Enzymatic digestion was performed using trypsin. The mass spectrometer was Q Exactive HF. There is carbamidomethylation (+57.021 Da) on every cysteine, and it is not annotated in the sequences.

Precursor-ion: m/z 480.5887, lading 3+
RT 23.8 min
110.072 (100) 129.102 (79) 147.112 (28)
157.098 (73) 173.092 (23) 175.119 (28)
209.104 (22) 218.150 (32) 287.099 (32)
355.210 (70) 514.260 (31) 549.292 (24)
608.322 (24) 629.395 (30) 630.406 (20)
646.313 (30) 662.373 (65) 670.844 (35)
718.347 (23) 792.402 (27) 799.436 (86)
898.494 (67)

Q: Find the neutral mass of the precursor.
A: 1438.744 Da [(m/z − 1.00728) × 3].

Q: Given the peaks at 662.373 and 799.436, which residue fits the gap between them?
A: The gap equals 137.063 and corresponds to histidine (H), which has a residue mass of 137.059.

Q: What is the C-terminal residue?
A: Lysine, i.e. K.

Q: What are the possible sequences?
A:
1. VGDGNVVHLGHHAK, secure, 99%

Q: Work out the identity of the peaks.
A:
| m/z | ion |
|---|---|
| 147.11 | y1 |
| 218.15 | y2 |
| 355.21 | y3 |
| 549.29 | y5 |
| 662.37 | y6 |
| 799.44 | y7 |
| 898.49 | y8 |
| 670.84 | y13²⁺ |
| 157.10 | b2 |
| 129.10 | a2 |
| 209.10 | internal-HA |
| 287.10 | internal-DGN |
| 110.07 | imm. H |

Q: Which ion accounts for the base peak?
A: It is imm. H at m/z 110.072: the immonium ion of histidine.

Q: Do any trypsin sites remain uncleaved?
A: Zero missed sites.